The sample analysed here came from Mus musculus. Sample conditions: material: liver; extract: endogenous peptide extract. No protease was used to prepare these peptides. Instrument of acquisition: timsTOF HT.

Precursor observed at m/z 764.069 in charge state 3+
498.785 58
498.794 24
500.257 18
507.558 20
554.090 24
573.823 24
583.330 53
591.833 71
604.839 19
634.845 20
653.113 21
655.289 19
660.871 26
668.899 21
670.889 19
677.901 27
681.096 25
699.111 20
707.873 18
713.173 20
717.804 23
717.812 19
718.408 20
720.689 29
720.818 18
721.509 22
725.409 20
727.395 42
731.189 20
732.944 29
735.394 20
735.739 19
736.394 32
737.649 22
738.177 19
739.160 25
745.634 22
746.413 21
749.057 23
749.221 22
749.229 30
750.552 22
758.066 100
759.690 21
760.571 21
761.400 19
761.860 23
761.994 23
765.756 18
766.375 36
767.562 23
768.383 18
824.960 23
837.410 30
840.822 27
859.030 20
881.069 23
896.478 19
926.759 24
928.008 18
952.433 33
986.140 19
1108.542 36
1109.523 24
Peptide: QRTNPKGTISVGVDATDLFDR (strong)
PTMs: none
Chemical formula: C97H160N30O34
Matched intensity: 31%
Taxon: Mus musculus
Measured neutral mass: 2289.185 Da
Order not shown by the fragments: Q1-N4, P5-K6, G7-I9, S10-V11, G12-V13, T16-R21
Labelled peaks: 758.066 parent-H2O 3+; 591.833 b11 2+; 498.785 b9 2+; 583.330 b11-NH3 2+; 727.395 b14 2+; 1108.542 y10; 766.375 y6; 952.433 y8; 837.410 y7; 660.871 b13-H2O 2+; 725.409 b6; 500.257 b4